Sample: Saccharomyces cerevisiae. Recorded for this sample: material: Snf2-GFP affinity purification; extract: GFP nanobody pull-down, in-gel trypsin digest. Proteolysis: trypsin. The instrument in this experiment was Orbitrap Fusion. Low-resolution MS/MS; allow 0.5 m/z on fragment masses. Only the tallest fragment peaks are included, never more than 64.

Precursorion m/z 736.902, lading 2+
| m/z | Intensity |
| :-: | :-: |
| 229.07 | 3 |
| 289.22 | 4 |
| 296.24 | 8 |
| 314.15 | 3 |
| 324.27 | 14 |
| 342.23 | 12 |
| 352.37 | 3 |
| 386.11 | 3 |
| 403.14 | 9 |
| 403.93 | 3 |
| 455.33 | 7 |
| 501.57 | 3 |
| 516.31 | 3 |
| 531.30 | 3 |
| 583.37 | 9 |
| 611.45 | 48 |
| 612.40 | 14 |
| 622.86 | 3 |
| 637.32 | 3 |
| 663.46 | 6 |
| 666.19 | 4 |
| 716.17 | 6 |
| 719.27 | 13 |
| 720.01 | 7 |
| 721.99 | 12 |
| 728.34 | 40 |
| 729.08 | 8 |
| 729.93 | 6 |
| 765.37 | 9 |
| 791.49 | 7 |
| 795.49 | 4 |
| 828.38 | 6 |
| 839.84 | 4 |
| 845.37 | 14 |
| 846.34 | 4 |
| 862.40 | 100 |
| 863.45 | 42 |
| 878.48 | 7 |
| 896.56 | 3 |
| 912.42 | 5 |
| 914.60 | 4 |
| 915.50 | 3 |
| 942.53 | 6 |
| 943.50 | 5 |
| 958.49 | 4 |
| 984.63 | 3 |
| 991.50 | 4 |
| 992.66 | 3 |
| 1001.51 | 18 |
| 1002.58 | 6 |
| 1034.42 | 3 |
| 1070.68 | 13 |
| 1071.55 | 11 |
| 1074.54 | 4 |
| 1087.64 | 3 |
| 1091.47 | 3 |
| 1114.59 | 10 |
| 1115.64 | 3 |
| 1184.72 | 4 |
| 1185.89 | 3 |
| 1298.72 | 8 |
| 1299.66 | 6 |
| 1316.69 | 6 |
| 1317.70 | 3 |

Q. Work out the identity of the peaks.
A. y(2) +NR at 289.22; y(3) +N at 403.14; y(4) +Q at 531.30; y(6) +SF at 765.37; y(7) +P at 862.40; y(10)(2+) +LLR at 622.86; b(2) +[+27.9949]-IS at 229.07; b(3) +L at 342.23; b(4) +L at 455.33; b(5) +R at 611.45; b(7) +PS at 795.49; b(8) +F at 942.53; b(9) +Q at 1070.68; b(10) +N at 1184.72; b(11) +N at 1298.72; y(7)-NH3 at 845.37; y(8)-NH3 at 1001.51; y(9)-NH3 at 1114.59; b(3)-H2O at 324.27; a(3) at 314.15; a(5) at 583.37; a(8) at 914.60; precursor-H2O(2+) at 728.34; b(5)+i at 612.40; y(7)-NH3+i at 846.34; y(7)+i at 863.45; y(8)-NH3+i at 1002.58; b(9)+i at 1071.55; y(9)-NH3+i at 1115.64; b(10)+i at 1185.89; b(11)+i at 1299.66

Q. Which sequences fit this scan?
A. [+27.9949]-ISLLRPSFQNNR, 0.85

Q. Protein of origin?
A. SWI/SNF global transcription activator complex subunit SWP82 (SWP82, P43554), residues 237 to 248.

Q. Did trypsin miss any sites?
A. None.